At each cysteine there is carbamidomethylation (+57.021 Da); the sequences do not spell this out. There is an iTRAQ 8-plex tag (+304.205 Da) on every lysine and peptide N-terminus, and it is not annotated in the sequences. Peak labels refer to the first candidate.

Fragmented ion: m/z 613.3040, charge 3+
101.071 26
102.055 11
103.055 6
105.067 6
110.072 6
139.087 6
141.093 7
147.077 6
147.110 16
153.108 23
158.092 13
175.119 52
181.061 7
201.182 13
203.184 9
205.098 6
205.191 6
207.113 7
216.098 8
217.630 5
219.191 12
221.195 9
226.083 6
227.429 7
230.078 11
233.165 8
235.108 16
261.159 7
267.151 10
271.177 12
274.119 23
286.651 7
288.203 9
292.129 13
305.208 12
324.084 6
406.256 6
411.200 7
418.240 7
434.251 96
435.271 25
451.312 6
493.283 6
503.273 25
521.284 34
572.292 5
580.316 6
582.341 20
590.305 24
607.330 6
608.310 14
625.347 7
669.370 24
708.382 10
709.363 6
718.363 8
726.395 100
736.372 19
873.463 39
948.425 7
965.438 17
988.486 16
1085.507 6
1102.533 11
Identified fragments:
175.119  y1 +R
288.203  y2 +L
435.271  y3 +F
582.341  y4 +F
669.370  y5 +S
726.395  y6 +G
873.463  y7 +F
988.486  y8 +D
1102.533  y9 +N
434.251  b1 +E
521.284  b2 +S
608.310  b3 +S
736.372  b4 +Q
965.438  b6 +ND
158.092  y1-NH3
271.177  y2-NH3
418.240  y3-NH3
708.382  y6-H2O
709.363  y6-NH3
1085.507  y9-NH3
503.273  b2-H2O
590.305  b3-H2O
718.363  b4-H2O
948.425  b6-NH3
406.256  a1
493.283  a2
580.316  a3
205.098  FG internal
207.113  SF-CO internal
216.098  SQ internal
230.078  ND internal
233.165  FL-CO internal
235.108  SF internal
261.159  FL internal
274.119  FGS-H2O internal
292.129  FGS internal
101.071  immonium Q
102.055  immonium E
Top hit: ESSQNDFGSFFLR (99%)
Chemical formula: C75[13C]7H120N21[15N]O26; Share of listed intensity explained: 77%; Bond coverage: 12 of 12; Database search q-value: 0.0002; Order not shown by the fragments: none

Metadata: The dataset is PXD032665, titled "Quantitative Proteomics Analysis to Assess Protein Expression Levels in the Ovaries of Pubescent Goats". The analysed material came from Capra hircus. Experimental condition: strain: Anhui white goat; material: ovary; itraq mix: prepubertal and pubertal ovaries. Protease for the digest: trypsin. The data come from Q Exactive HF.